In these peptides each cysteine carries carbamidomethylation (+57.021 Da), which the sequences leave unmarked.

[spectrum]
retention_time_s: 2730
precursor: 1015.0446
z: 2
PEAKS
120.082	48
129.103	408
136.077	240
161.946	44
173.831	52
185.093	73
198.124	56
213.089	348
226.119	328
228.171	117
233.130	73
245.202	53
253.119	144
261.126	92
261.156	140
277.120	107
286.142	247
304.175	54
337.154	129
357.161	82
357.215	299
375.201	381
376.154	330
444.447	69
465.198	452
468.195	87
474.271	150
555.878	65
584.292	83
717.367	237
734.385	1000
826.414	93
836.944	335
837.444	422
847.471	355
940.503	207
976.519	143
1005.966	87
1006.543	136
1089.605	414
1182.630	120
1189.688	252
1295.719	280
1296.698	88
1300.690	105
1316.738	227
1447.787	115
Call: VKEPQMQVLELPYVNNK (prob. 99%)
PTMs: none
Monoisotopic mass: 2028.0714 Da
Precursor error: +1.6 ppm
Matched intensity: 69%
Backbone bonds with an ion: 11 of 16
Taxon: Homo sapiens
Measured neutral mass: 2028.075 Da
Fragment annotation: y1-H2O (129.103), immonium Y (136.077), int PQ-CO (198.124), int PQ (226.119), b2 (228.171), int PY-CO (233.130), int PY (261.126), y2 (261.156), int PQM (357.161), b3 (357.215), y3 (375.201), y4 (474.271), int PQMQV (584.292), y6-NH3 (717.367), y6 (734.385), y14^2 (836.944), y14^2 M+1 (837.444), y7 (847.471), b8 (940.503), y8 (976.519), p-NH3^2 (1006.543), y9 (1089.605), b10 (1182.630), b11 (1295.719), y11 (1316.738), y12 (1447.787)

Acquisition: The origin of the sample is Homo sapiens. Fragmentation | HCD.